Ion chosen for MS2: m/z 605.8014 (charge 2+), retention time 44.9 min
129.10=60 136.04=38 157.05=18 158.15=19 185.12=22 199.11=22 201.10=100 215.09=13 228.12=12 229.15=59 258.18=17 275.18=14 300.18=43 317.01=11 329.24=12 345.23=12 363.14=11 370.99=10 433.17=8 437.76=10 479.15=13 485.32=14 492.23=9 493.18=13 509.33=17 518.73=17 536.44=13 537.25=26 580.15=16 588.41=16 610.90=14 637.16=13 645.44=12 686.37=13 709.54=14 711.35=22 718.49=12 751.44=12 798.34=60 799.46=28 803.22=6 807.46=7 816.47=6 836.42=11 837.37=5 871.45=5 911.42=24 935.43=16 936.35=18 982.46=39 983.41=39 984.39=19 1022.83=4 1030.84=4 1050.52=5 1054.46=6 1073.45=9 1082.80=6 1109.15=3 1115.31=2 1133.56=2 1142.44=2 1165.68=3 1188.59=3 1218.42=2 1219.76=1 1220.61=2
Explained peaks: 129.10 is y1-H2O | 201.10 is a2 | 229.15 is b2 | 258.18 is y2-NH3 | 275.18 is y2 | 300.18 is b3 | 492.23 is y4-NH3 or y9++ | 509.33 is y4 | 711.35 is y6 | 798.34 is y7 | 799.46 is y7 isotope | 911.42 is y8 | 936.35 is b9 | 982.46 is y9
Top hit: DIALSSDSFQK [0.99]
Chemical formula: C52H83N13O20
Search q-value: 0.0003
Precursor neutral mass: 1209.588 Da

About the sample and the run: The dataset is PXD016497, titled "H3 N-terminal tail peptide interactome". The sample is from Xenopus laevis. Experimental condition: material: egg extract; extract: biotinylated H3.3 N-terminal tail peptide pull-down, streptavidin beads. The enzyme used for digestion was trypsin. Instrument and fragmentation method: Orbitrap Fusion, HCD. The fragment scans are low resolution (about ±0.5 m/z).